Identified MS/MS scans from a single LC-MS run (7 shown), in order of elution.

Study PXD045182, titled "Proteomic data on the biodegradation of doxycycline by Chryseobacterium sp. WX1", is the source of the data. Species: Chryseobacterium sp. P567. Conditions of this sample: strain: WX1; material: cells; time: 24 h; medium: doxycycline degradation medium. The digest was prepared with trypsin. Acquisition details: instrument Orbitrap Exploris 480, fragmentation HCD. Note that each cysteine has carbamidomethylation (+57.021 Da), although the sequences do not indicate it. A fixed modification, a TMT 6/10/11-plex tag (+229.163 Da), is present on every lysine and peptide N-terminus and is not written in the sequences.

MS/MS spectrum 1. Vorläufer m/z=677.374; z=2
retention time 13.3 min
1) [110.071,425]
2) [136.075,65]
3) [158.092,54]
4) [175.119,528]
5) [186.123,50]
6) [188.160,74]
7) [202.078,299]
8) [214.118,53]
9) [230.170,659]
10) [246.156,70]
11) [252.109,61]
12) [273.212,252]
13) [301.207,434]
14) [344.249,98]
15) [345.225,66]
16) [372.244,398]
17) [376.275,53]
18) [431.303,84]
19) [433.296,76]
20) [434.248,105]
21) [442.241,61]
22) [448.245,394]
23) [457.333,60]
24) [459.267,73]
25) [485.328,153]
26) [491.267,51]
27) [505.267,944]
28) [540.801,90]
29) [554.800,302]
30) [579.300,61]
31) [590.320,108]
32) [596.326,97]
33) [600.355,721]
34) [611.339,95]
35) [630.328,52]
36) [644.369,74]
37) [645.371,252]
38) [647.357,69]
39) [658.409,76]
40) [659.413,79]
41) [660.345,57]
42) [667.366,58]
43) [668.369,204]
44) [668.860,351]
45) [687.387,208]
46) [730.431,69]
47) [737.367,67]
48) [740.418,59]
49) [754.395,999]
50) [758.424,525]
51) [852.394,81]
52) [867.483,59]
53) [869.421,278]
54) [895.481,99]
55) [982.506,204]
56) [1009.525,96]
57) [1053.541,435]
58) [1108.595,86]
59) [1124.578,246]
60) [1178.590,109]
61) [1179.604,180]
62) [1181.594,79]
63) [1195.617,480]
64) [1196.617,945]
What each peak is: y(1) at 175.12 | y(2) at 246.16 | y(3) at 345.23 | y(4) at 459.27 | y(5) at 596.33 | y(6) at 667.37 | y(7) at 754.40 | y(8) at 869.42 | y(9) at 982.51 | y(10) at 1053.54 | b(1) at 301.21 | b(2) at 372.24 | b(3) at 485.33 | b(4) at 600.36 | b(5) at 687.39 | b(6) at 758.42 | b(7) at 895.48 | b(7)^2 at 448.25 | b(8) at 1009.53 | b(8)^2 at 505.27 | b(9) at 1108.60 | b(9)^2 at 554.80 | b(10)^2 at 590.32 | y(1)-NH3 at 158.09 | y(4)-NH3 at 442.24 | y(5)-NH3 at 579.30 | y(7)-NH3 at 737.37 | y(8)-NH3 at 852.39 | b(6)-H2O at 740.42 | a(1) at 273.21 | a(2) at 344.25 | a(3) at 457.33 | a(6) at 730.43 | a(7) at 867.48 | prec-H2O^2 at 668.37 | prec-NH3^2 at 668.86 | int(NV-CO) at 186.12 | int(NV) at 214.12 | int(HN) at 252.11 | immonium H at 110.07 | intact tag at 230.17
Proposed peptides:
#1 AAIDSAHNVAR, probability 99%
Modified residues: only the fixed ones | Intensity explained: 73% | Backbone bonds with an ion: 10 of 10 | Neutral mass: 1352.733 Da | Order taken from the database: none

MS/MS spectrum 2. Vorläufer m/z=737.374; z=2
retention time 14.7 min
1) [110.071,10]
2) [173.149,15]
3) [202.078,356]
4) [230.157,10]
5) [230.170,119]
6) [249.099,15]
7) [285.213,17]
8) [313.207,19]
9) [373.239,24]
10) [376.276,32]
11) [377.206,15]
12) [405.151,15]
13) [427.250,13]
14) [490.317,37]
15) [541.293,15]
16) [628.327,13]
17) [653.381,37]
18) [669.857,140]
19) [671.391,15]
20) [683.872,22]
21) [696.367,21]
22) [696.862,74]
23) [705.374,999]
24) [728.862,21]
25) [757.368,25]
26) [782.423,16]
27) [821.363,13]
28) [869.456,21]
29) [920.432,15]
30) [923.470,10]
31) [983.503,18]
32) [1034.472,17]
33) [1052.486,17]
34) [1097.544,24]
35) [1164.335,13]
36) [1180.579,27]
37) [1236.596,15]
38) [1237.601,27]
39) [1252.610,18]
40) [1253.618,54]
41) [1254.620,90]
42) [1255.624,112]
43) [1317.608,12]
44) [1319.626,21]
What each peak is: y(1) at 376.28 | y(2) at 490.32 | y(3) at 653.38 | y(4) at 782.42 | y(5) at 869.46 | y(6) at 983.50 | y(7) at 1097.54 | b(1) at 377.21 | b(5) at 821.36 | b(2)-CH4SO at 427.25 | b(3)-CH4SO at 541.29 | b(4)-CH4SO at 628.33 | b(5)-CH4SO at 757.37 | b(6)-CH4SO at 920.43 | b(7)-CH4SO at 1034.47 | prec-CH4SO^2 at 705.37 | prec-NH3^2 at 728.86 | intact tag at 230.17
Proposed peptides:
#1 M[Oxidation]NNSEYNK, probability 90%
Modified residues: oxidation on M1 | Intensity explained: 55% | Backbone bonds with an ion: 7 of 7 | Neutral mass: 1472.733 Da | Order taken from the database: none

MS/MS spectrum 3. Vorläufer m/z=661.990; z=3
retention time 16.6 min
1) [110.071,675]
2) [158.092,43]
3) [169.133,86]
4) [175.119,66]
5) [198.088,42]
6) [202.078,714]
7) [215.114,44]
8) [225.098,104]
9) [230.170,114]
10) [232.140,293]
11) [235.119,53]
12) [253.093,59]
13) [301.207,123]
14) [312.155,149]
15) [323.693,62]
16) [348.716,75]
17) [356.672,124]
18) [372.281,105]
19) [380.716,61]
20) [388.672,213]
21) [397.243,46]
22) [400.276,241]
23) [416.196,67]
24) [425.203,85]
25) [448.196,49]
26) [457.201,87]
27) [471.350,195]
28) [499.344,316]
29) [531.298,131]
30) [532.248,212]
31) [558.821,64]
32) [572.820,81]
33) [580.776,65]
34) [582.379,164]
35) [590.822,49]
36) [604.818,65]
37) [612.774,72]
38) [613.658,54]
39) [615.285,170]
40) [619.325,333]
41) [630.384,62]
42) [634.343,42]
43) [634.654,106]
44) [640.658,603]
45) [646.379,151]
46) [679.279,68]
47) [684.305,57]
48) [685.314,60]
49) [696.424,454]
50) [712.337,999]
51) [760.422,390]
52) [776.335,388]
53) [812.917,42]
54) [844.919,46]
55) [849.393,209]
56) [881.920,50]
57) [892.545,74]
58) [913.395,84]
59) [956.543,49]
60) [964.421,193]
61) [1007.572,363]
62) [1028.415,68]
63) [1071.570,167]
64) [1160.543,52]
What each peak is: y(1) at 175.12 | y(2) at 232.14 | y(6) at 532.25 | y(7) at 679.28 | y(8) at 776.34 | y(8)^2 at 388.67 | y(9) at 913.40 | y(9)^2 at 457.20 | y(10) at 1028.42 | y(12)^2 at 612.77 | b(1) at 301.21 | b(2) at 400.28 | b(3) at 499.34 | b(4) at 646.38 | b(5) at 760.42 | b(7) at 956.54 | b(8) at 1071.57 | b(9)^2 at 604.82 | y(1)-NH3 at 158.09 | y(2)-NH3 at 215.11 | y(7)-CH4SO at 615.29 | y(8)-CH4SO at 712.34 | y(8)-CH4SO^2 at 356.67 | y(9)-CH4SO at 849.39 | y(9)-CH4SO^2 at 425.20 | y(9)-H2O^2 at 448.20 | y(10)-CH4SO at 964.42 | y(12)-CH4SO at 1160.54 | y(12)-CH4SO^2 at 580.78 | b(4)-CH4SO at 582.38 | b(5)-CH4SO at 696.42 | b(7)-CH4SO at 892.55 | b(8)-CH4SO at 1007.57 | a(2) at 372.28 | a(3) at 471.35 | prec-CH4SO^3 at 640.66 | int(PVD) at 312.16 | immonium H at 110.07 | intact tag at 230.17
Proposed peptides:
#1 AVVM[Oxidation]NPVDHPM[Oxidation]GGGEGR, probability 99%
Modified residues: oxidation on M4 and oxidation on M11 | Intensity explained: 76% | Backbone bonds with an ion: 12 of 16 | Neutral mass: 1982.948 Da | Order taken from the database: P6-V7, G12-E15

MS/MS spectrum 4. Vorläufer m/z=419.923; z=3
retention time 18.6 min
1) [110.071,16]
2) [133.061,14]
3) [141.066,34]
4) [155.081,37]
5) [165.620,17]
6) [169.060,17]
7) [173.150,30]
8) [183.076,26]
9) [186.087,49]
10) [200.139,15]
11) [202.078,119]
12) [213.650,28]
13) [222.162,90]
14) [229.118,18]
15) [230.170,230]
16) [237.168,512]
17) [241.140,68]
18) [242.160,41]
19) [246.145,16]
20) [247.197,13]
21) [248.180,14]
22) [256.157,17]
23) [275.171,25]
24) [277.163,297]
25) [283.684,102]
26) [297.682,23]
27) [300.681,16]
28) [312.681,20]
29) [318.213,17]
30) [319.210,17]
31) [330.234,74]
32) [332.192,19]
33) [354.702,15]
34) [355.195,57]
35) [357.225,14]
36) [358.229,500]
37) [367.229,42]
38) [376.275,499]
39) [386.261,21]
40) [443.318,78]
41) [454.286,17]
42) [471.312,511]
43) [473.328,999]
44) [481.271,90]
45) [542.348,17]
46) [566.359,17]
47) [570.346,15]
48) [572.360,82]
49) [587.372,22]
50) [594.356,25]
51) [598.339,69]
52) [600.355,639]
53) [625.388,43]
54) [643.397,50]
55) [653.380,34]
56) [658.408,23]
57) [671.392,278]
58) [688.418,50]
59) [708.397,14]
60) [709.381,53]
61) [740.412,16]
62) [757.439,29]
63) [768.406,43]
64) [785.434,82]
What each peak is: y(1) at 376.28 | y(2) at 473.33 | y(2)^2 at 237.17 | y(3) at 587.37 | y(4) at 658.41 | b(1) at 358.23 | b(2) at 471.31 | b(3) at 600.36 | b(4) at 671.39 | b(5) at 785.43 | y(3)-NH3 at 570.35 | b(2)-NH3 at 454.29 | b(4)-H2O at 653.38 | b(5)-NH3 at 768.41 | a(1) at 330.23 | a(2) at 443.32 | a(3) at 572.36 | a(4) at 643.40 | a(5) at 757.44 | int(AN) at 186.09 | intact tag at 230.17
Proposed peptides:
#1 QIEANPK, probability 99%
Modified residues: only the fixed ones | Intensity explained: 74% | Backbone bonds with an ion: 6 of 6 | Neutral mass: 1256.747 Da | Order taken from the database: none

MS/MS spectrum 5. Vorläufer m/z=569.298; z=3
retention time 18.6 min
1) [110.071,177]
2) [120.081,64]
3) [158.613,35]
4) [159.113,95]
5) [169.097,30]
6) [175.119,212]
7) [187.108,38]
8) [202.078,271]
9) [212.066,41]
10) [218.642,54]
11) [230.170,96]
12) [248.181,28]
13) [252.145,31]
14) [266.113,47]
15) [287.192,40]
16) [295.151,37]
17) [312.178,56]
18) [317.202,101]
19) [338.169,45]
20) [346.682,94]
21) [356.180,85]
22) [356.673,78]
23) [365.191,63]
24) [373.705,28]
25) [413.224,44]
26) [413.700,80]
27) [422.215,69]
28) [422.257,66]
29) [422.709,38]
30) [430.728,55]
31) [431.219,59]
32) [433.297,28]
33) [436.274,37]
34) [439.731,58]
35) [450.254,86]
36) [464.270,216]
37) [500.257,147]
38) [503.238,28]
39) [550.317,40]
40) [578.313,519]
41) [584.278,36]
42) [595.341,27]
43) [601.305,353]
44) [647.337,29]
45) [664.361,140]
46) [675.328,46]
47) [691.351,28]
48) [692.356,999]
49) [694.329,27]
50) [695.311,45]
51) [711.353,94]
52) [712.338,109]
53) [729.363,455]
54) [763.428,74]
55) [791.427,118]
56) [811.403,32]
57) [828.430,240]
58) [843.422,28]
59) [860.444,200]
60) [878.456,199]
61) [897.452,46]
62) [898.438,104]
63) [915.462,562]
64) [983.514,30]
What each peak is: y(1) at 175.12 | y(2) at 312.18 | y(3) at 413.22 | y(4) at 500.26 | y(5) at 601.31 | y(6) at 729.36 | y(7) at 828.43 | y(8) at 915.46 | b(1) at 317.20 | b(2) at 464.27 | b(3) at 578.31 | b(4) at 692.36 | b(5) at 791.43 | b(6) at 878.46 | y(2)-NH3 at 295.15 | y(5)-NH3 at 584.28 | y(6)-H2O at 711.35 | y(6)-NH3 at 712.34 | y(6)-H2O^2 at 356.18 | y(6)-NH3^2 at 356.67 | y(7)-NH3 at 811.40 | y(8)-H2O at 897.45 | y(8)-NH3 at 898.44 | b(4)-NH3 at 675.33 | b(6)-H2O at 860.44 | a(2) at 436.27 | a(3) at 550.32 | a(4) at 664.36 | a(5) at 763.43 | int(VS-CO) at 159.11 | int(VS-H2O) at 169.10 | int(VS) at 187.11 | immonium H at 110.07 | immonium F at 120.08 | intact tag at 230.17
Proposed peptides:
#1 SFNNVSVQTSTHR, probability 99%
Modified residues: only the fixed ones | Intensity explained: 79% | Backbone bonds with an ion: 12 of 12 | Neutral mass: 1704.872 Da | Order taken from the database: none

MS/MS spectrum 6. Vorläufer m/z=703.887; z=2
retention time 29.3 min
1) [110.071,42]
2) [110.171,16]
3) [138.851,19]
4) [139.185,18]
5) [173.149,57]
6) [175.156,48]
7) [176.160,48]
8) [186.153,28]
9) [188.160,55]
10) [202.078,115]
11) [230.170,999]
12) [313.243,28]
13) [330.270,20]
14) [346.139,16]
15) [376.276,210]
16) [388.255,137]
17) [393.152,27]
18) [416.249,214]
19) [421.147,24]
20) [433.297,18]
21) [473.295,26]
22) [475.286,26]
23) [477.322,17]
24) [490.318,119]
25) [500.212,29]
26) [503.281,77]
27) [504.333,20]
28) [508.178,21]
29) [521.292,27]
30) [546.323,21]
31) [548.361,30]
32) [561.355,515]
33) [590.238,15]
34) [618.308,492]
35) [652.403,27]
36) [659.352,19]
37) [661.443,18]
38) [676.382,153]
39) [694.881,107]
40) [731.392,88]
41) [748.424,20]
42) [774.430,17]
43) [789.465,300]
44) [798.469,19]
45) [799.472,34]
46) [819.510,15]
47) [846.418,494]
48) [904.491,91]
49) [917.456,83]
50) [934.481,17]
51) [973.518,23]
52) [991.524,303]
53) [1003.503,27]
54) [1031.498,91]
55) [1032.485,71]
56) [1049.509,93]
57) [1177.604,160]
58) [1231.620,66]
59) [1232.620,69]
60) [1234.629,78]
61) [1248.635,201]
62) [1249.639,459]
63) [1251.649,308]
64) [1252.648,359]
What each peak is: y(1) at 376.28 | y(2) at 490.32 | y(3) at 561.36 | y(4) at 676.38 | y(5) at 789.47 | y(6) at 904.49 | y(7) at 991.52 | b(1) at 416.25 | b(2) at 503.28 | b(3) at 618.31 | b(4) at 731.39 | b(5) at 846.42 | b(6) at 917.46 | b(7) at 1031.50 | y(2)-NH3 at 473.30 | y(4)-NH3 at 659.35 | y(7)-H2O at 973.52 | a(1) at 388.26 | a(2) at 475.29 | a(7) at 1003.50 | prec-H2O^2 at 694.88 | intact tag at 230.17
Proposed peptides:
#1 WSDLDANK, probability 99%
Modified residues: only the fixed ones | Intensity explained: 62% | Backbone bonds with an ion: 7 of 7 | Neutral mass: 1405.759 Da | Order taken from the database: none

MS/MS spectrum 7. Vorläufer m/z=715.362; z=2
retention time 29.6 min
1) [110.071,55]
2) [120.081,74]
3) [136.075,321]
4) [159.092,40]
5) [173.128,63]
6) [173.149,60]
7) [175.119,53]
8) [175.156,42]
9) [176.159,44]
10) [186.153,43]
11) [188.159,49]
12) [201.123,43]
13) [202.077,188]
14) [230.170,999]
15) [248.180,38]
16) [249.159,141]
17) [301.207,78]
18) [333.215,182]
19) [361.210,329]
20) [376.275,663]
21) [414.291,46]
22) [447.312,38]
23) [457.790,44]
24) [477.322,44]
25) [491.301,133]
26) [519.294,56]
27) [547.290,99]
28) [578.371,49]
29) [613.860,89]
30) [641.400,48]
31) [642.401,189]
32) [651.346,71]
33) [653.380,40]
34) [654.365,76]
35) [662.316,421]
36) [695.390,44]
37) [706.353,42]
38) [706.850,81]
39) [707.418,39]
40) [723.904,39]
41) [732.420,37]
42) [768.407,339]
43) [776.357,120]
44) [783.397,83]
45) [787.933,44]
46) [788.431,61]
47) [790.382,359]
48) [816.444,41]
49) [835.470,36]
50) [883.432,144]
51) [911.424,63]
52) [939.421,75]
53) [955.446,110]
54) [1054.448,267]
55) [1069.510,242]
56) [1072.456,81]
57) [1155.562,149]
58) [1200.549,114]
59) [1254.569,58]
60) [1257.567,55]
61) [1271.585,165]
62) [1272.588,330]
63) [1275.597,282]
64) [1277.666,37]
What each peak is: y(1) at 376.28 | y(2) at 491.30 | y(3) at 654.37 | y(4) at 768.41 | y(5) at 883.43 | y(6) at 1069.51 | b(1) at 361.21 | b(2) at 547.29 | b(3) at 662.32 | b(4) at 776.36 | b(5) at 939.42 | b(6) at 1054.45 | a(1) at 333.22 | a(2) at 519.29 | a(5) at 911.42 | prec-H2O^2 at 706.35 | prec-NH3^2 at 706.85 | immonium Y at 136.08 | immonium W at 159.09 | intact tag at 230.17
Proposed peptides:
#1 MWDNYDK, probability 99%
Modified residues: only the fixed ones | Intensity explained: 55% | Backbone bonds with an ion: 6 of 6 | Neutral mass: 1428.709 Da | Order taken from the database: none